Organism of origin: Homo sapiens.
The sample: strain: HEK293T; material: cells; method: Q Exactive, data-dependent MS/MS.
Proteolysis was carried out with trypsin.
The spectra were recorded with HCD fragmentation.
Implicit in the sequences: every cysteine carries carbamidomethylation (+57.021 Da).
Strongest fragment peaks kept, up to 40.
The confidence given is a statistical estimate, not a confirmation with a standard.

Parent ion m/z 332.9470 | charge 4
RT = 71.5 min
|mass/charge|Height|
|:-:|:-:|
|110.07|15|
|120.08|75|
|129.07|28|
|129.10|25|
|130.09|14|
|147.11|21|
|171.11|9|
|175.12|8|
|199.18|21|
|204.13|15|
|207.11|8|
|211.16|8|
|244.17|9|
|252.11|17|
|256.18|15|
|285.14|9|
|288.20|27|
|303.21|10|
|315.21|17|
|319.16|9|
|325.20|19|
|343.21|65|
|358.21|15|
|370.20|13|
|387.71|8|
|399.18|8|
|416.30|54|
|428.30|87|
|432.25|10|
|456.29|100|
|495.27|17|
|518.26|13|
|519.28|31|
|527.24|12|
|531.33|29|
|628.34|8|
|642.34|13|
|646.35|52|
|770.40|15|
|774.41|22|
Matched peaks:
120.08: b2-NH3++
129.07: internal GA
129.10: y1-H2O
130.09: y1-NH3
147.11: y1
256.18: b2
303.21: y2
315.21: a3
325.20: b3-H2O
343.21: b3
387.71: y7++
416.30: y3
428.30: a4
456.29: b4
531.33: y4
628.34: y5-H2O
646.35: y5
774.41: y7
First choice: RVSLVGADDLRK
How sure: confident
Elemental formula: C56H101N19O18
Error: +1.3 ppm
Matched intensity: 68%
Bonds covered: 9 of 11
From protein: Protein scribble homolog (SCRIB, Q14160)
Protein positions: 1376-1387
Species: Homo sapiens
Measured neutral mass: 1327.759 Da
Residues whose order the peaks leave open: R1-V2, G6-A7